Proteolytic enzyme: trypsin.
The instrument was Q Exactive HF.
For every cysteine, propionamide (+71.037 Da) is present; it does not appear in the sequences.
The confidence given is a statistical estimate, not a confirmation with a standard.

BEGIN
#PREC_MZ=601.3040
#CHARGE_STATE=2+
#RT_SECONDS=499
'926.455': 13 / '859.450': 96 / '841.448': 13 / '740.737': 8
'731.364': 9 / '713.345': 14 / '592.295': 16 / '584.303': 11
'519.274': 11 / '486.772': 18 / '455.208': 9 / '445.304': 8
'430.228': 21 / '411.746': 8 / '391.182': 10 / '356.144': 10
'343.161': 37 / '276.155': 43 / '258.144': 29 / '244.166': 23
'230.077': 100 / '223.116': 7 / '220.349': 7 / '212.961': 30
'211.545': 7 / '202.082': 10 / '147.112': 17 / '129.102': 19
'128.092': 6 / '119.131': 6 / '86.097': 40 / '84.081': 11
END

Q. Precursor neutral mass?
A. That works out to 1200.593 Da: (m/z − 1.00728) × 2.

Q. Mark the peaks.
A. 84.081 immonium K-NH3, 86.097 immonium L/I, 129.102 y1-H2O, 147.112 y1, 202.082 a2, 230.077 b2, 258.144 y2-H2O, 276.155 y2, 343.161 b3, 391.182 y3, 430.228 y7²⁺, 486.772 y8²⁺, 519.274 y4, 584.303 PKDKD internal, 592.295 prec-H2O²⁺, 713.345 PKDKDE internal, 859.450 y7, 926.455 b8

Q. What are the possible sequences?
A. NDIPKDKDEK, 99%

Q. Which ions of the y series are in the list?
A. y1, y2, y3, y4, y7 and y8.

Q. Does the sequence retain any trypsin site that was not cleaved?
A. The count is 2, after K5 and K7.

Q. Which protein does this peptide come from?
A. Lactoylglutathione lyase (LOC101905254, A0A3Q1LS06), residues 79 to 88 (not unique: other genes encoding it, 1).

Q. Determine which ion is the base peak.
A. m/z 230.077: b2, the first 2 residues (ND), charge 1+.